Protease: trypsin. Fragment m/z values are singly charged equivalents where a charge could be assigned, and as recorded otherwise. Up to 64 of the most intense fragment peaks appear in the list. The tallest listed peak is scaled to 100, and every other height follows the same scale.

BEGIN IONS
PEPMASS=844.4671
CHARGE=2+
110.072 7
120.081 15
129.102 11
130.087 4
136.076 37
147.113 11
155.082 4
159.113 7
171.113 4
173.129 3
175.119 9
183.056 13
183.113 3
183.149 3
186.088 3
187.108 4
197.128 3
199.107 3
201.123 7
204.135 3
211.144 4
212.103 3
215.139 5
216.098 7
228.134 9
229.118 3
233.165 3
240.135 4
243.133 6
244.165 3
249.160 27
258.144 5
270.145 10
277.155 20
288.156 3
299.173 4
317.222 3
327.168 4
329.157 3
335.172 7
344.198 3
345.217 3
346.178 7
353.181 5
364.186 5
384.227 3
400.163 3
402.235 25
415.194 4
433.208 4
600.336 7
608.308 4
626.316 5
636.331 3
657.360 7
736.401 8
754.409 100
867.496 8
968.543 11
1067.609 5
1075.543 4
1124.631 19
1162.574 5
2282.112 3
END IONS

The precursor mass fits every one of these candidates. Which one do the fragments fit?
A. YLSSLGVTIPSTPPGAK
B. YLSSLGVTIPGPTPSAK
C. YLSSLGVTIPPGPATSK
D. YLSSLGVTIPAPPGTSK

B, that is, YLSSLGVTIPGPTPSAK.

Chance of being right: 0.99
Annotation: y1-H2O at 129.102, y1-NH3 at 130.087, immonium Y at 136.076, y1 at 147.113, int(PG) at 155.082, int(LG) at 171.113, int(IP-CO) at 183.149, int(TI-H2O) at 197.128, int(PT) at 199.107, y2-NH3 at 201.123, int(IP) at 211.144, int(TI) at 215.139, int(SLG-H2O) at 240.135, a2 at 249.160, int(SLG) at 258.144, b2 at 277.155, y3-NH3 at 288.156, b3-H2O at 346.178, int(PGPT) at 353.181, b3 at 364.186, y4-H2O at 384.227, y4 at 402.235, b4-H2O at 433.208, y6 at 600.336, y7 at 657.360, y8-H2O at 736.401, y8 at 754.409, y9 at 867.496, y10 at 968.543, y11 at 1067.609, y12 at 1124.631